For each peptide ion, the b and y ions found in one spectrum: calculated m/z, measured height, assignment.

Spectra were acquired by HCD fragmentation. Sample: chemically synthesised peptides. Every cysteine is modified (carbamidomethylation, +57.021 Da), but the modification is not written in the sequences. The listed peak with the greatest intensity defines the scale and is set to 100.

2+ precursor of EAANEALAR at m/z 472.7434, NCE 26
175.119 19 [y1]
201.087 26 [b2]
246.156 62 [y2]
272.124 6 [b3]
337.185 12 [y6++]
359.240 75 [y3]
372.704 10 [y7++]
386.167 5 [b4]
408.222 3 [y8++]
430.277 100 [y4]
515.210 3 [b5]
559.320 63 [y5]
673.363 51 [y6]
744.400 61 [y7]
815.437 5 [y8]

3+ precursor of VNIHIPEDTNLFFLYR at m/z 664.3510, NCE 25
175.119 5 [y1]
214.119 5 [b2]
299.671 4 [y4++]
338.182 16 [y2]
373.205 8 [y5++]
429.747 2 [y6++]
451.266 30 [y3]
459.738 5 [b8++]
464.262 8 [b4]
510.261 11 [b9++]
567.283 32 [b10++]
577.346 31 [b5]
598.335 100 [y4]
623.825 26 [b11++]
697.359 4 [b12++]
707.854 4 [y11++]
745.403 96 [y5]
770.893 2 [b13++]
803.441 4 [b7]
858.487 16 [y6]
918.468 6 [b8]
972.530 7 [y7]
1019.516 6 [b9]
1133.559 21 [b10]
1246.643 7 [b11]

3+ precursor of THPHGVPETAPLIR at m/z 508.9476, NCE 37
175.119 27 [y1]
237.116 11 [b4++]
239.114 37 [b2]
249.674 26 [y4++]
265.627 14 [b5++]
288.203 9 [y2]
315.161 9 [b6++]
336.167 5 [b3]
363.688 3 [b7++]
401.287 15 [y3]
428.209 2 [b8++]
448.764 10 [y8++]
473.226 6 [b4]
498.340 100 [y4]
514.251 1 [b10++]
530.247 26 [b5]
569.377 30 [y5]
629.315 48 [b6]
670.425 83 [y6]
799.467 41 [y7]
855.411 4 [b8]
896.520 44 [y8]
1052.610 4 [y10]

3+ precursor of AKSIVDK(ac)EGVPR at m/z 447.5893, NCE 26
136.589 3 [y2++]
175.119 5 [y1]
200.139 10 [b2]
272.172 38 [y2]
287.171 2 [b3]
364.208 9 [y6++]
371.240 7 [y3]
392.732 3 [b7++]
400.255 7 [b4]
421.722 5 [y7++]
428.262 100 [y4]
471.256 2 [y8++]
499.324 11 [b5]
557.304 52 [y5]
614.351 9 [b6]
635.362 1 [y11++]
727.410 3 [y6]
784.456 9 [b7]
842.437 6 [y7]
913.499 1 [b8]
941.505 2 [y8]
970.520 4 [b9]

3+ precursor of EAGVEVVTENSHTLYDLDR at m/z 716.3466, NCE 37
175.119 100 [y1]
201.087 27 [b2]
258.108 49 [b3]
290.146 4 [y2]
357.177 12 [b4]
403.230 82 [y3]
516.759 11 [y8++]
518.257 32 [y4]
560.275 8 [y9++]
585.288 9 [b6]
617.297 11 [y10++]
681.320 40 [y5]
681.818 8 [y11++]
732.342 44 [y12++]
781.876 17 [y13++]
794.404 53 [y6]
831.410 17 [y14++]
895.452 82 [y7]
1032.511 40 [y8]
1119.543 31 [y9]
1233.586 29 [y10]
1362.628 12 [y11]
1463.676 27 [y12]
1562.745 7 [y13]

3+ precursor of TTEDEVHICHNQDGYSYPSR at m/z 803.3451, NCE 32
203.103 56 [b2]
332.145 3 [b3]
359.204 51 [y3]
447.172 12 [b4]
522.267 22 [y4]
576.215 15 [b5]
609.299 49 [y5]
611.761 6 [b10++]
662.289 26 [y11++]
668.783 13 [b11++]
675.283 7 [b6]
732.812 11 [b12++]
742.305 33 [y12++]
772.362 19 [y6]
790.326 20 [b13++]
798.847 22 [y13++]
812.342 25 [b7]
818.836 6 [b14++]
829.384 100 [y7]
867.376 83 [y14++]
900.368 6 [b15++]
916.910 27 [y15++]
925.426 13 [b8]
944.411 63 [y8]
981.432 18 [y16++]
1038.945 39 [y17++]
1072.469 35 [y9]
1085.457 11 [b9]
1103.466 54 [y18++]
1153.990 10 [y19++]
1186.512 41 [y10]
1323.571 19 [y11]
1336.559 4 [b11]
1483.602 35 [y12]
1596.686 10 [y13]
1733.745 4 [y14]

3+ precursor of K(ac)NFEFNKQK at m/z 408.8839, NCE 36
147.113 38 [y1]
275.171 29 [y2]
285.156 100 [b2]
332.692 7 [y5++]
397.214 3 [y6++]
403.266 27 [y3]
432.224 62 [b3]
470.748 7 [y7++]
475.740 6 [b7++]
517.309 27 [y4]
561.267 8 [b4]
664.378 26 [y5]
793.420 18 [y6]
950.473 4 [b7]

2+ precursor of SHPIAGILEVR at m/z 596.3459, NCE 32
175.119 5 [y1]
225.098 72 [b2]
274.187 4 [y2]
322.151 2 [b3]
403.230 1 [y3]
435.235 2 [b4]
484.300 6 [y9++]
516.314 3 [y4]
686.420 9 [y6]
757.457 24 [y7]
870.541 9 [y8]
967.594 100 [y9]

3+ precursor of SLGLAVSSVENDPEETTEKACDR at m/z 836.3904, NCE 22
175.119 5 [y1]
201.123 5 [b2]
258.145 10 [b3]
371.229 15 [b4]
442.266 20 [b5]
541.334 20 [b6]
628.366 7 [b7]
668.296 7 [y11++]
725.809 5 [y12++]
782.831 12 [y13++]
847.352 22 [y14++]
896.886 20 [y15++]
940.402 32 [y16++]
983.918 100 [y17++]
1033.453 51 [y18++]
1068.971 59 [y19++]
1154.024 17 [y21++]
1335.584 2 [y11]

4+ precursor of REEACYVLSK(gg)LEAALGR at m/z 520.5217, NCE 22
175.119 1 [y1]
208.634 3 [y4++]
232.140 18 [y2]
243.619 2 [b4++]
244.153 5 [y5++]
308.674 1 [y6++]
323.634 9 [b5++]
345.224 24 [y3]
365.216 1 [y7++]
391.231 1 [y10+++]
405.166 16 [b6++]
415.194 2 [b3]
416.262 25 [y4]
424.254 4 [y11+++]
454.700 25 [b7++]
478.609 1 [y12+++]
486.231 7 [b4]
487.299 32 [y5]
511.242 8 [b8++]
529.801 43 [y9++]
531.596 2 [b12+++]
554.758 3 [b9++]
586.343 100 [y10++]
616.341 15 [y6]
635.878 33 [y11++]
646.261 40 [b5]
675.827 5 [b10++]
717.409 17 [y12++]
729.425 8 [y7]
732.369 7 [b11++]
796.891 12 [b12++]
809.325 50 [b6]
832.409 9 [b13++]
867.928 7 [b14++]
908.393 24 [b7]
1021.477 6 [b8]
1108.509 3 [b9]

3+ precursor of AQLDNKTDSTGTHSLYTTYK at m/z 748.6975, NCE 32
147.113 35 [y1]
200.103 100 [b2]
310.176 32 [y2]
313.187 14 [b3]
411.224 14 [y3]
428.214 11 [b4]
506.759 22 [y8++]
512.271 12 [y4]
585.793 5 [y10++]
675.335 18 [y5]
679.833 23 [y12++]
685.321 19 [b13++]
728.837 12 [b14++]
737.346 49 [y13++]
771.400 4 [b7]
785.379 4 [b15++]
787.870 24 [y14++]
788.419 24 [y6]
851.918 15 [y15++]
866.910 11 [b16++]
875.451 46 [y7]
886.427 16 [b8]
908.939 35 [y16++]
966.453 33 [y17++]
1012.510 18 [y8]
1022.995 57 [y18++]
1170.579 12 [y10]
1232.575 4 [b12]
1358.659 5 [y12]

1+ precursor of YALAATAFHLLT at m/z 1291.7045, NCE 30
235.108 3 [b2]
348.192 6 [b3]
419.229 7 [b4]
483.293 37 [y4]
490.266 6 [b5]
591.314 7 [b6]
630.361 13 [y5]
662.351 15 [b7]
701.398 8 [y6]
802.446 8 [y7]
809.419 20 [b8]
873.483 6 [y8]
944.520 2 [y9]
946.478 100 [b9]
1057.604 3 [y10]
1059.562 93 [b10]
1172.646 61 [b11]